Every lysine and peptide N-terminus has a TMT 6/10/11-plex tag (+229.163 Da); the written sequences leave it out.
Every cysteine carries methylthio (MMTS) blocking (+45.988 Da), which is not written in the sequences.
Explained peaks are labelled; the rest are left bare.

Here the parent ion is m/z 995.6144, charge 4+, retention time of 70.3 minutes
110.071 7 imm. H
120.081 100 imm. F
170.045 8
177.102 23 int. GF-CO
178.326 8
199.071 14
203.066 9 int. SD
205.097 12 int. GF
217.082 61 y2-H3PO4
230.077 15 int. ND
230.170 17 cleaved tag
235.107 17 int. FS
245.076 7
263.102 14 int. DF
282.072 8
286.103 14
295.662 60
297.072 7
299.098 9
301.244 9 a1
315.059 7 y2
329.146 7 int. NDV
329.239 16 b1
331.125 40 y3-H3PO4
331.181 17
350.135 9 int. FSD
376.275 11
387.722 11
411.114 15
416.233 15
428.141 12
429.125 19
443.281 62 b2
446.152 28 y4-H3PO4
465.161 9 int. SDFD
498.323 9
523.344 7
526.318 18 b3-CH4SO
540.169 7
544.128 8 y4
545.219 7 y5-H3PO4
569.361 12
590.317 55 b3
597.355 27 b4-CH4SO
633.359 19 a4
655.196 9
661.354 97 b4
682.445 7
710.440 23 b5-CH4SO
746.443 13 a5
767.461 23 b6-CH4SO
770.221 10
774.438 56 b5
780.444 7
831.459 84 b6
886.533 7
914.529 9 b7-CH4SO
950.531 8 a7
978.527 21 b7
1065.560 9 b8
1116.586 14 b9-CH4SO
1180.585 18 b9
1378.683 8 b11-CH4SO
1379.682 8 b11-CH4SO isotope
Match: VNM[+15.9949]ALGFSDFDLS[+79.9663]EGDDDDHDGDDAENDVDNS[+79.9663]E
Estimated probability: 0.90
PTMs: oxidation on M3, phosphorylation on S13 and phosphorylation on S32; Chemical formula: C151[13C]4H226N39[15N]O77P2S; Monoisotopic mass: 3978.4299 Da; Matched intensity: 76%

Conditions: The sample originates from Mus musculus. Recorded for this sample: strain: C57BL/6J; material: quadriceps muscle; extract: TiO2 phosphopeptide enrichment (acetyl-lysine flow-through); sex: female; mixed groups: young, aged, aged + Corylin, pooled reference. The proteins had been digested by trypsin. Spectra from Orbitrap Fusion Lumos.